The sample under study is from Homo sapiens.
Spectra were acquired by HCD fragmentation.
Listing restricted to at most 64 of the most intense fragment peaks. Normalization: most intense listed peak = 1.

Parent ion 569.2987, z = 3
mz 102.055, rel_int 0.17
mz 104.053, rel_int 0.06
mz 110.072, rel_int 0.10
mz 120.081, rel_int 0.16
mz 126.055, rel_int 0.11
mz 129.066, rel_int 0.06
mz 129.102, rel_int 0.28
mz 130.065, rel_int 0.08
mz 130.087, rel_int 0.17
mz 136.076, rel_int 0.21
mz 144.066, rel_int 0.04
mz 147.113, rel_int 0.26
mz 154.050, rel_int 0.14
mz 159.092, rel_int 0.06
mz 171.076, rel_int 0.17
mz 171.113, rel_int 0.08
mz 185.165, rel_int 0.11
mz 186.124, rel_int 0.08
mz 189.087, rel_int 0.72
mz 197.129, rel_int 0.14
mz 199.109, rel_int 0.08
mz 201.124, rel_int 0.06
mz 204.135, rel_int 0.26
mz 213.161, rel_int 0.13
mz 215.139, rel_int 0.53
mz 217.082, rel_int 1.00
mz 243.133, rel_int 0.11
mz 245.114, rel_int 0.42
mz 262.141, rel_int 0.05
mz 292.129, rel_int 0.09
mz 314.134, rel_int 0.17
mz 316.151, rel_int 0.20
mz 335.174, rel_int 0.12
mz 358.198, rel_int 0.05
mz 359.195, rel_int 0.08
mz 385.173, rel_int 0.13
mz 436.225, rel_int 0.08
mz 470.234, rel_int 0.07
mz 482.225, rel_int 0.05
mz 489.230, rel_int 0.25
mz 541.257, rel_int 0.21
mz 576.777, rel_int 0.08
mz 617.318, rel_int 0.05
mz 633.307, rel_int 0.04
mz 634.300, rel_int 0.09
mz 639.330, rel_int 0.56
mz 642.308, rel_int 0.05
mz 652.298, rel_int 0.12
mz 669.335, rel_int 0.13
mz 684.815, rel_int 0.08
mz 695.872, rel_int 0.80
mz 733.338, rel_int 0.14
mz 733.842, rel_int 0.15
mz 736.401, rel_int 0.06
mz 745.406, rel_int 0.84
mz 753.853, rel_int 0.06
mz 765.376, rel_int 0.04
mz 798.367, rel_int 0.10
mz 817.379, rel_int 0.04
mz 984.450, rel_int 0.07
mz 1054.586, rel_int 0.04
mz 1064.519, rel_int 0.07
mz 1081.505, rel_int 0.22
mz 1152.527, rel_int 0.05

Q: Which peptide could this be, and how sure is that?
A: SEVLGRPTTLSETMGK (99%)

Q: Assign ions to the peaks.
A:
102.06	E immonium
104.05	M immonium
129.10	y(1)-H2O
130.09	y(1)-NH3
147.11	y(1)
171.11	int LG
185.17	int VL-CO
186.12	y(2)-H2O
189.09	a(2)
197.13	int TL-H2O
199.11	int PT
201.12	int LS
204.14	y(2)
213.16	int VL
215.14	int TL
217.08	b(2)
316.15	b(3)
335.17	y(3)
436.23	y(4)
639.33	y(12)²⁺
652.30	y(6)
695.87	y(13)²⁺
736.40	y(14)-H2O²⁺
745.41	y(14)²⁺
765.38	y(7)
1054.59	b(10)
1064.52	y(10)

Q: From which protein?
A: UDP-glucuronosyltransferase 2B7 (UGT2B7, P16662), residues 237 to 252.

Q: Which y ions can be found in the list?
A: y1, y2, y3, y4, y6, y7, y10, y12, y13 and y14.

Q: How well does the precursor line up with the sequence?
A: The calculated m/z is 569.2978, so the error is +1.5 ppm.